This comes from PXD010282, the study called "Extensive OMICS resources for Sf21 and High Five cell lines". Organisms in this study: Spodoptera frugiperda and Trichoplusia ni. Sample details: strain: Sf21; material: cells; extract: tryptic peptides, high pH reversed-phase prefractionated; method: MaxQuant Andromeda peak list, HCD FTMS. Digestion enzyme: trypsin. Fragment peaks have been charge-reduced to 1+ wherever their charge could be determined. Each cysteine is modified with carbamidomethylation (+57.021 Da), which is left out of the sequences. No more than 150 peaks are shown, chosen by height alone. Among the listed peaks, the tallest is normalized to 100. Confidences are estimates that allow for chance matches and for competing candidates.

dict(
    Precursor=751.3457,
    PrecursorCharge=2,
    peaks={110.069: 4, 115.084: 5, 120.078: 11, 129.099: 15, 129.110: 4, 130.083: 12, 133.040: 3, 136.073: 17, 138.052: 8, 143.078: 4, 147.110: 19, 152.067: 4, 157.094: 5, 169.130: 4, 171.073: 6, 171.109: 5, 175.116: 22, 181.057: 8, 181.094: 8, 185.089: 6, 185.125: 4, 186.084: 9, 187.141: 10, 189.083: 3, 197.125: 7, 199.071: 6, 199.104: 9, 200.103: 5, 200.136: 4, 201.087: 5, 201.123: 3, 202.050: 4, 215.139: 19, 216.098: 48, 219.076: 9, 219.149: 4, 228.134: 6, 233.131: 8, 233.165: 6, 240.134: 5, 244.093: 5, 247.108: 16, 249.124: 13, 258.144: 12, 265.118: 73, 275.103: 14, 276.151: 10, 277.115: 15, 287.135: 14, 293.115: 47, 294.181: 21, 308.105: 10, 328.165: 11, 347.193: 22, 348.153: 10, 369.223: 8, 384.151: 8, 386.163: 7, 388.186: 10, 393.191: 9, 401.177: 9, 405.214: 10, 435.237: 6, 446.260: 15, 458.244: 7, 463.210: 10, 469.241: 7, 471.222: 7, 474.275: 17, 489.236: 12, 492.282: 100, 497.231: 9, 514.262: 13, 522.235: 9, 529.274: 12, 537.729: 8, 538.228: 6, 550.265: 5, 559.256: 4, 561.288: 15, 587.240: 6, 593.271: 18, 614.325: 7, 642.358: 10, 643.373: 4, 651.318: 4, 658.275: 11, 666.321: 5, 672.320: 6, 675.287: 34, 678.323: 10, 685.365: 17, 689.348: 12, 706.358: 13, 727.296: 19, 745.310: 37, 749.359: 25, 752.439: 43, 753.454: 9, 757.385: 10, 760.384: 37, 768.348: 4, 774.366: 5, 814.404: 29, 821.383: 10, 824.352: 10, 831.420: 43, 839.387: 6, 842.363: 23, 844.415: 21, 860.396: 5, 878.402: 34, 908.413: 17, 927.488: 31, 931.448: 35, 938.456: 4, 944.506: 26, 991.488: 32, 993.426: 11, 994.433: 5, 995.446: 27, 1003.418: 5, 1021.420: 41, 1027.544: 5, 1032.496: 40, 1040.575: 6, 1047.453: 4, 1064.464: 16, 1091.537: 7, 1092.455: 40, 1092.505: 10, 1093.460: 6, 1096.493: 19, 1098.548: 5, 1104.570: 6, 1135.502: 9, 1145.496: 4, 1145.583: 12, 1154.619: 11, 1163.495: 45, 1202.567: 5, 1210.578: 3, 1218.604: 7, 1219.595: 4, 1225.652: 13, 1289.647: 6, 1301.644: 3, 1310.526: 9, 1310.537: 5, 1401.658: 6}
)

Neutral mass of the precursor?
1500.677 Da [(m/z − 1.00728) × 2].

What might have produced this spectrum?
EYLTSSDLAEAM(+15.99)R (99%)

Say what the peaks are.
265.12 is a2; 275.10 is b2-H2O; 293.12 is b2; 388.19 is b3-H2O; 393.19 is y3; 489.24 is b4-H2O; 522.24 is y4; 529.27 is y5-CH4SO; 593.27 is y5; 642.36 is y6-CH4SO; 706.36 is y6; 757.39 is y7-CH4SO; 821.38 is y7; 844.42 is y8-CH4SO; 908.41 is y8; 931.45 is y9-CH4SO; 995.45 is y9; 1032.50 is y10-CH4SO; 1096.49 is y10; 1145.58 is y11-CH4SO

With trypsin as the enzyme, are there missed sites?
No missed cleavages.